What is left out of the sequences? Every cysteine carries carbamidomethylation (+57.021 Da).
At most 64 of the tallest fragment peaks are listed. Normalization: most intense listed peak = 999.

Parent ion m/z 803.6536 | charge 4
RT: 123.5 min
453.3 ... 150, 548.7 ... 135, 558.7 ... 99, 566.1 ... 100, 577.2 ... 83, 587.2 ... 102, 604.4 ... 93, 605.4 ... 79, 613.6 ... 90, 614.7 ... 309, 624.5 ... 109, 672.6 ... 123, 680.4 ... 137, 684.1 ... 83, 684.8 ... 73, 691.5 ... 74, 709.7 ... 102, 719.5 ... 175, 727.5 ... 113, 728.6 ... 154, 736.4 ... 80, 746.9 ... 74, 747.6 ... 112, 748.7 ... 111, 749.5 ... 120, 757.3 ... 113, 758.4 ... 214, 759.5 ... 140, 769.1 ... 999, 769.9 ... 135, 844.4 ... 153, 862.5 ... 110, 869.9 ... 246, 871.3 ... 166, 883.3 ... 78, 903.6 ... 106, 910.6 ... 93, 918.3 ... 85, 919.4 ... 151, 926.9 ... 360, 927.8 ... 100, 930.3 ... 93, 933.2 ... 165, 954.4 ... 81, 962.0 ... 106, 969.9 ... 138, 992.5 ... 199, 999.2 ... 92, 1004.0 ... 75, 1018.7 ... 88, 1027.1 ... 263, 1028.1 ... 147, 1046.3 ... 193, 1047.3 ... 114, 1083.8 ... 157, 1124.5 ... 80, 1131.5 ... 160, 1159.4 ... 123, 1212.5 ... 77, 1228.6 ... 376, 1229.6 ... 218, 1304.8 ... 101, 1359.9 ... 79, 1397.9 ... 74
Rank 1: ANDHQGFYLLNSIIEHMPPESVDQYR[Label:13C(6)]K[Label:2H(4)] - secure, 99%
Mass error: +1.6 ppm
Source protein: Exportin-2 (CSE1L, P55060)
Protein's organism: Homo sapiens
Observed mass: 3210.585 Da
Order not shown by the fragments: A1-Q5, G6-Y8, S12-I13, I14-M17, P19-E20, S21-V22, Q24-K27
Peak identities: y7^2+ at 453.3; b5 at 566.1; y4-NH3 at 587.2; y4 at 604.4; y10^2+ at 614.7; y5 at 719.5; y14^2+ at 869.9; b16^2+ or y15^2+ at 926.9; b8 at 933.2; y16^2+ at 969.9; b17^2+ at 992.5; y17^2+ at 1027.1; b9 at 1046.3; b9 isotope at 1047.3; y18^2+ at 1083.8; y9 at 1131.5; b10 at 1159.4; y20-H2O^2+ at 1212.5; y10 at 1228.6; y10 isotope at 1229.6; b23^2+ at 1304.8

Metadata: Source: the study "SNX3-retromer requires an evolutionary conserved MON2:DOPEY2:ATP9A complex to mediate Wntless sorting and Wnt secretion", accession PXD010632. Material from Homo sapiens was analysed. Recorded for this sample: strain: RPE-1; material: cell lysate; extract: GFP nanotrap immunoprecipitation; silac channels: GFP (light), GFP-SNX3 (medium), GFP-SNX12 (heavy). Proteins were cut into peptides with trypsin. Acquired on LTQ Orbitrap Velos with CID. Fragment tolerance: 0.5 m/z.